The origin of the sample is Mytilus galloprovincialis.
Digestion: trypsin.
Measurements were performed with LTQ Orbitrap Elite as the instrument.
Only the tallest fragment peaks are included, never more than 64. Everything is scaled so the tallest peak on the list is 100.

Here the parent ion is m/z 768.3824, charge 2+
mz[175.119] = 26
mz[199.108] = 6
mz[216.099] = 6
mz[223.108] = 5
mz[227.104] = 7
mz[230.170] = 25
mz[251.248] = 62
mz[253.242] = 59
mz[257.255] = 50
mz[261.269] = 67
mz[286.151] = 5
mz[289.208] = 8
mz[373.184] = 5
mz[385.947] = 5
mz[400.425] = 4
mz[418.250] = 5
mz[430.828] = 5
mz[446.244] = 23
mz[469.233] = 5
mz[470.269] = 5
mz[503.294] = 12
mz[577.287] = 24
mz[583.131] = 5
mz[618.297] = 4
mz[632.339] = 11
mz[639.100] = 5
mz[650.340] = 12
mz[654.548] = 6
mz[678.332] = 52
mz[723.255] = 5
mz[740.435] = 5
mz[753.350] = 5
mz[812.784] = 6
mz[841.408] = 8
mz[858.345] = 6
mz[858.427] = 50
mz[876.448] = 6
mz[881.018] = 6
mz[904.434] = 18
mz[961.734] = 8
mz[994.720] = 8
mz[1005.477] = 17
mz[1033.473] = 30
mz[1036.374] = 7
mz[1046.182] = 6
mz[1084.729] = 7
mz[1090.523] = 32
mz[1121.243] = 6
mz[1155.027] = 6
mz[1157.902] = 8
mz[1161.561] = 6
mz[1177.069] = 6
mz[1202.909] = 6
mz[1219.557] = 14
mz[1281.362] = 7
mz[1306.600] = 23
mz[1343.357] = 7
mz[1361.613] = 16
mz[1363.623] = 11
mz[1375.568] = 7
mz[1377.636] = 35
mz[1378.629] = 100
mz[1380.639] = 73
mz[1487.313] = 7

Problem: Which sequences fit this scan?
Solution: [+229.1629]-SEMTPEELSQR
Reliability: 0.99
Not ruled out: none in contention

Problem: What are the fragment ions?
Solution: 175.119 [y1+]; 230.170 [cleaved tag]; 286.151 [y2-NH3+]; 289.208 [a1+]; 373.184 [y3-NH3+]; 418.250 [a2+]; 446.244 [b2+]; 469.233 [PEEL internal]; 503.294 [y4+]; 577.287 [b3+]; 632.339 [y5+]; 650.340 [a4+]; 678.332 [b4+]; 841.408 [y7-NH3+]; 858.427 [y7+]; 904.434 [b6+]; 1005.477 [a7+]; 1033.473 [b7+]; 1090.523 [y9+]; 1219.557 [y10+]

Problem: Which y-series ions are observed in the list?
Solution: y1, y4, y5, y7, y9 and y10.